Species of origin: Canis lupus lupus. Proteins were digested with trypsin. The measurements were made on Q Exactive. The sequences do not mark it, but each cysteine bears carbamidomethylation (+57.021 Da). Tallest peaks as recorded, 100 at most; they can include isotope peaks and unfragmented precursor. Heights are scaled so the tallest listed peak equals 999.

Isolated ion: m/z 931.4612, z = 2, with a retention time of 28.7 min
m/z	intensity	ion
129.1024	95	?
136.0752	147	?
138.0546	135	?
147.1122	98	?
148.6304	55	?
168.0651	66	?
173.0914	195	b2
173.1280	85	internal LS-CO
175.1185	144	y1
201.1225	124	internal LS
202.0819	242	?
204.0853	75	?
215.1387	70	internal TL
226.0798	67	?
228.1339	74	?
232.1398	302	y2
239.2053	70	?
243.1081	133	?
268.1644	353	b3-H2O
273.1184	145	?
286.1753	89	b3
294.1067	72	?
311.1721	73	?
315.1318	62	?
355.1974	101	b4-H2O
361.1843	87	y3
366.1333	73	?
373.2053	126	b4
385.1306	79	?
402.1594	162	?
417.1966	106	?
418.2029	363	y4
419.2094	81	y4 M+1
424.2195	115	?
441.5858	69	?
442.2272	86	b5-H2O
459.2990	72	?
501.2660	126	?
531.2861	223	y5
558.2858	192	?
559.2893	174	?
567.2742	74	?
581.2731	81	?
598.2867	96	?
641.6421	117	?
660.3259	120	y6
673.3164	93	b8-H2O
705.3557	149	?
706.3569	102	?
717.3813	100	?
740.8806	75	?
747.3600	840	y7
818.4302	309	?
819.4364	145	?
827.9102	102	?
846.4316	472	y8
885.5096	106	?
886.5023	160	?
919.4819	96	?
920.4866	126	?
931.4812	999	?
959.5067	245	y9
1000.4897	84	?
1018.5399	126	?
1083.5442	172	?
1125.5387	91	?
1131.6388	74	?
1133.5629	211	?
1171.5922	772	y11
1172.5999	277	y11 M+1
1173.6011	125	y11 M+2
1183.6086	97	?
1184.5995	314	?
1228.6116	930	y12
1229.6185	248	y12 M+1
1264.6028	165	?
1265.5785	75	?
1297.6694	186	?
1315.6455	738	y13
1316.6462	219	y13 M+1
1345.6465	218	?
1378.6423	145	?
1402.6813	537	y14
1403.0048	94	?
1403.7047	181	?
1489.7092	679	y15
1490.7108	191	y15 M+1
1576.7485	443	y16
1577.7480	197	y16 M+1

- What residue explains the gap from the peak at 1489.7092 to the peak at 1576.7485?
  The match is serine (S): gap 87.0393, residue mass 87.0320.

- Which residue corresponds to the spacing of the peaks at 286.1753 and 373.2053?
  Observed difference: 87.0300. Matching residue: serine (S). Residue mass: 87.0320.

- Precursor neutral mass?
  1860.908 Da; that is (m/z − 1.00728) times 2.

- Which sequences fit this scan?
  ATLSSSSGPDLVSELGEGR
Probability correct: 0.99
Competing matches: -